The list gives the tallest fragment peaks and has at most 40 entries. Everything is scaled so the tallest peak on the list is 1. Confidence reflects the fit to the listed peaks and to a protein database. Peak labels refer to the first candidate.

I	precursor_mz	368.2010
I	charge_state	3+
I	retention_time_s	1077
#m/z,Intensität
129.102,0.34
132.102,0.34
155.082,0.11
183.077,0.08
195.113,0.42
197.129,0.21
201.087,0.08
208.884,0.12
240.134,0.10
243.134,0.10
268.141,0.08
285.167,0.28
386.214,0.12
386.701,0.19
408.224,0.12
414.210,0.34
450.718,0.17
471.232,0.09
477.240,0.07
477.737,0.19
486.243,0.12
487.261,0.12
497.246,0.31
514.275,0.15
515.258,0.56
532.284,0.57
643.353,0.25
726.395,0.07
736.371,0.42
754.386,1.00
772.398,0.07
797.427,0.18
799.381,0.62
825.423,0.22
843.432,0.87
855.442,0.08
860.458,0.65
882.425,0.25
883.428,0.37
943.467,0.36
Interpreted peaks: 132.102 (y1); 183.077 (int EA-H2O); 201.087 (int EA); 243.134 (y2-NH3); 268.141 (b2-NH3); 285.167 (b2); 386.214 (a3); 386.701 (b6++); 414.210 (b3); 477.240 (b8-H2O++); 477.737 (b8-NH3++); 487.261 (a4); 497.246 (b4-H2O); 515.258 (b4); 643.353 (b5); 754.386 (b6-H2O); 772.398 (b6); 825.423 (b7-H2O); 843.432 (b7)
Best candidate: RQETKEAQL
Estimated probability: 99%
Other contenders: none
Calculated mass: 1101.5778 Da | Intensity explained: 49% | Bonds covered: 7 of 8 | Taxon: Homo sapiens | Measured neutral mass: 1101.581 Da | Order not fixed by the main ion series: R1-Q2

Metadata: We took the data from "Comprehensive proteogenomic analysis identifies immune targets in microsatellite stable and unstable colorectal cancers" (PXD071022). The sample analysed here came from Homo sapiens. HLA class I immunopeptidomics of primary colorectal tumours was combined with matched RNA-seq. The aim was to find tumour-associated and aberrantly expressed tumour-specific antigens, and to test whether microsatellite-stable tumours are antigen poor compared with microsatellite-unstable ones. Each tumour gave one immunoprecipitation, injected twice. Conditions of this sample: material: primary tumor tissue (colon); clinical group: mucinous adenocarcinoma; extract: HLA class I peptides (W6/32 immunoprecipitation). The peptides were not produced by a protease digestion step. Recorded on Orbitrap Ascend.